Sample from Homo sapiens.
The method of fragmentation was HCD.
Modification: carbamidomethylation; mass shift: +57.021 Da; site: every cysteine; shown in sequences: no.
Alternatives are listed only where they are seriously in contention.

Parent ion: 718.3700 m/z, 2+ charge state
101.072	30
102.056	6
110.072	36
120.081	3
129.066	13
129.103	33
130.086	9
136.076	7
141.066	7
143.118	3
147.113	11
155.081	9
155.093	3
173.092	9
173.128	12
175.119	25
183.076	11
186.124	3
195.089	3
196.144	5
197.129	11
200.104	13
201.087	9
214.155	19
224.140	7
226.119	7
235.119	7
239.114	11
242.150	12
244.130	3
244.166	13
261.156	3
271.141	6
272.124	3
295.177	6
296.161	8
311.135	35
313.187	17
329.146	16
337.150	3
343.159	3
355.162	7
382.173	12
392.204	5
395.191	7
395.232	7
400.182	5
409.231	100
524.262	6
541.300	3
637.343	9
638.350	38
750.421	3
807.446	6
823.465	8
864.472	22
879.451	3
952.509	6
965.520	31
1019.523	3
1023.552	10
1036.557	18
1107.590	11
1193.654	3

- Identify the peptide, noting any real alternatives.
  - EAQAATGGIIDPHR: 99%

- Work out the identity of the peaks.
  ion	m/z
immonium Q	101.07
a1	102.06
immonium H	110.07
a2	173.09
y1	175.12
b2-18	183.08
internal-AQ	200.10
b2	201.09
internal-AAT-18	226.12
internal-PH	235.12
internal-AAT	244.13
internal-AQA	271.14
b3-18	311.14
b3	329.15
b4-18	382.17
y3-17	392.20
b4	400.18
y3	409.23
y4	524.26
y5	637.34
y6	750.42
y7	807.45
y8	864.47
y9	965.52
y10-17	1019.52
y10	1036.56
y11	1107.59

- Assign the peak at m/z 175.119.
  Identity of m/z 175.119: y1 - the last residue (R), charge 1+.

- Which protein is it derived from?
  Desmoplakin (DSP, P15924), residues 2050 to 2063.

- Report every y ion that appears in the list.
  y1, y3, y4, y5, y6, y7, y8, y9, y10 and y11.